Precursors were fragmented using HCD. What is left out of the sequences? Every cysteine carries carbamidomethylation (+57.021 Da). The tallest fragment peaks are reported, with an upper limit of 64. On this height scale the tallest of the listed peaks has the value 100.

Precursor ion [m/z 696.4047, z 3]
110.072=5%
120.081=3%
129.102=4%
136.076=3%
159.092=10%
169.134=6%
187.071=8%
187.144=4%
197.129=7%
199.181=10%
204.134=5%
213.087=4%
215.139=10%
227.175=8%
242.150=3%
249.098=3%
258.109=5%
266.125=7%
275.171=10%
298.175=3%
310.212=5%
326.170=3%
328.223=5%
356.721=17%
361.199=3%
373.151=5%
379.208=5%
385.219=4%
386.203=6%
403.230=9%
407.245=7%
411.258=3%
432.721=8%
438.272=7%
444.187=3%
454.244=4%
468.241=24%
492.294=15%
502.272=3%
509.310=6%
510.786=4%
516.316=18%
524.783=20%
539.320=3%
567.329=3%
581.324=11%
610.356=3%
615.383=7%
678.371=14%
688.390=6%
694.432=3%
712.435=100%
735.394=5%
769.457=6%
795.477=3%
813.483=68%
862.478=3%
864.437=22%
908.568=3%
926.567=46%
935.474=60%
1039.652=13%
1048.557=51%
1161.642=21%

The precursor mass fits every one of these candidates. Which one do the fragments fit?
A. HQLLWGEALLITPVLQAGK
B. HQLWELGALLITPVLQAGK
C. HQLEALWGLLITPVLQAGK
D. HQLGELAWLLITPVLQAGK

(A)
For the b and y ions, the match counts are 25 for A, 22 for B, 20 for C and 20 for D.

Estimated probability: 99%
Labelled peaks:
y7 712.435
y8 813.483
b8 935.474
b9 1048.557
y9 926.567
b8++ 468.241
b7 864.437
b10 1161.642
b9++ 524.783
y5 516.316
y7++ 356.721
b4 492.294
b5 678.371
y10 1039.652
b10++ 581.324
IT internal 215.139
LL-CO internal 199.181
y3 275.171
imm W 159.092
y4 403.230
GE internal 187.071
LL internal 227.175
b7++ 432.721
PVLQ internal 438.272
PV internal 197.129
y6 615.383
y8++ 407.245
b2 266.125
PV-CO internal 169.134
y4-NH3 386.203
PVLQA internal 509.310
b12++ 688.390
GEA internal 258.109
LIT internal 328.223
y2 204.134
b6 735.394
PVL internal 310.212
WGE internal 373.151
b3 379.208
imm H 110.072
y4-H2O 385.219
y1-H2O 129.102
IT-CO internal 187.144
WGEA internal 444.187
TPV internal 298.175
y8-H2O 795.477
b3-H2O 361.199
b2-NH3 249.098
QL internal 242.150
ITPV internal 411.258